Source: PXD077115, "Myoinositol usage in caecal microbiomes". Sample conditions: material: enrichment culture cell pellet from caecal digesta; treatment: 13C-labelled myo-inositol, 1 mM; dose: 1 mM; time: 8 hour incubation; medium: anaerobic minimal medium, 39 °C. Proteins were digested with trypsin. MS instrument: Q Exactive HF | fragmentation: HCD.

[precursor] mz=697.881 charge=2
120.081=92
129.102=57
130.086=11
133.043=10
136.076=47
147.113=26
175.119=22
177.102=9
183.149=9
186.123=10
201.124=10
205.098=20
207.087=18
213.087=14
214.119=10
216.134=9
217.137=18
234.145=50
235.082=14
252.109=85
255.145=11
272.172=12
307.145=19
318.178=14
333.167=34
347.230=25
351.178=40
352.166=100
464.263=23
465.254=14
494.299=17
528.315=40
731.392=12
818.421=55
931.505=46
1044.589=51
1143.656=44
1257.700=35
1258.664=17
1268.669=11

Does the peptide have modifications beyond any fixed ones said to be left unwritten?
None.

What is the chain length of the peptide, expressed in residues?
13 residues long.

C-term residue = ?
That is arginine (R).

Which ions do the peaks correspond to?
[(252.109, "b2+"), (818.421, "y8+"), (1044.589, "y10+"), (931.505, "y9+"), (1143.656, "y11+"), (351.178, "b3+"), (1257.700, "y12+"), (333.167, "b3-H2O+"), (464.263, "b4+"), (175.119, "y1+"), (235.082, "b2-NH3+"), (731.392, "y7+"), (272.172, "y2+"), (255.145, "y2-NH3+"), (214.119, "int(NV)"), (201.124, "int(IS)"), (186.123, "int(NV-CO)")]

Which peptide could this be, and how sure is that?
HNVLISTAGMVPR [high]

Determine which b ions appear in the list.
b2, b3 and b4.